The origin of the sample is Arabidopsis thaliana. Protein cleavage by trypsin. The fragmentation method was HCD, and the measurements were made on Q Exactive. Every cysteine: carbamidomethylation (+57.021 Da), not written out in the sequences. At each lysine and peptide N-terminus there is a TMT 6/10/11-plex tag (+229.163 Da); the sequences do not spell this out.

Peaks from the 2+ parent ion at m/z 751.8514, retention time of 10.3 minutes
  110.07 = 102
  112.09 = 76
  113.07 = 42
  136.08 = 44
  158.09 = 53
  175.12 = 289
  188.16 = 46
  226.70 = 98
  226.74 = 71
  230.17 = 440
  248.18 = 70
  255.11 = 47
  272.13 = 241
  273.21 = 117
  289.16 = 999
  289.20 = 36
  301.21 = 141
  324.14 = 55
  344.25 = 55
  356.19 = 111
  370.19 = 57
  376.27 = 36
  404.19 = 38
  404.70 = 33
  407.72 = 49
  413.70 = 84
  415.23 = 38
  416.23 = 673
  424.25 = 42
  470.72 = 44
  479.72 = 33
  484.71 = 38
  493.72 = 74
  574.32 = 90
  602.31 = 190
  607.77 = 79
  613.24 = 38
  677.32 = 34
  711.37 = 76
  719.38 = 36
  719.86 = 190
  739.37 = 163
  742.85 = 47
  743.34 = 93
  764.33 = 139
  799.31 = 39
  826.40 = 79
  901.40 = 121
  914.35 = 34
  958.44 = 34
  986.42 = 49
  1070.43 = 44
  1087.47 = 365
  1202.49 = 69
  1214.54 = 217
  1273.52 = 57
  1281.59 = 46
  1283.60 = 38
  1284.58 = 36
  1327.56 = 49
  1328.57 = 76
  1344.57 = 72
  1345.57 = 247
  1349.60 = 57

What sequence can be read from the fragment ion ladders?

A neutral mass of 1501.688 Da follows from the precursor at m/z 751.8514 with charge 2+.

y fragments, read from the C-terminus, starting with one water and one proton (19.018):
y1 175.12: +156.10 = R
y2 289.16: +114.04 = N
y3 404.19: +115.03 = D
y 764.33: +360.14 = a stretch of undetermined residues
y 901.40: +137.07 = H
y 1087.47: +186.07 = W
y 1202.49: +115.02 = D
Mass difference, last y ion to MH+: 300.21 = A with the terminal +229.16

The b series is read from the N-terminus and starts from a proton (1.007):
b1 301.21: +300.20 = A with the terminal +229.16
b2 416.23: +115.02 = D
b3 602.31: +186.08 = W
b4 739.37: +137.06 = H
b5 826.40: +87.03 = S
b6 986.42: +160.02 = C(+57.02)
b8 1214.54: +228.12 = maybe D + L/I, or E + V; order not shown
b9 1328.57: +114.03 = N
What is left from the last b ion to MH+ less water: 156.11 = R

Given the precursor mass, the b ion at 986.42 and the y ion at 404.19 break bonds that are 113.09 apart: L/I

Matched to ADWHSCLDNR, 1501.694 Da calc. Caveat: nothing in these steps tells L from I.

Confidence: firm
Fragment assignments: y1 at 175.12, y2 at 289.16, y3 at 404.19, y6 at 764.33, y7 at 901.40, y8 at 1087.47, y9 at 1202.49, b1 at 301.21, b2 at 416.23, b3 at 602.31, b4 at 739.37, b5 at 826.40, b5²⁺ at 413.70, b6 at 986.42, b6²⁺ at 493.72, b8 at 1214.54, b8²⁺ at 607.77, b9 at 1328.57, y1-NH3 at 158.09, y2-NH3 at 272.13, y8-NH3 at 1070.43, b5-H2O²⁺ at 404.70, b6-H2O²⁺ at 484.71, a1 at 273.21, a3 at 574.32, a4 at 711.37, a6 at 958.44, parent-H2O²⁺ at 742.85, parent-NH3²⁺ at 743.34, internal-WH at 324.14, immonium H at 110.07, immonium R-NH3 at 112.09, cleaved tag at 230.17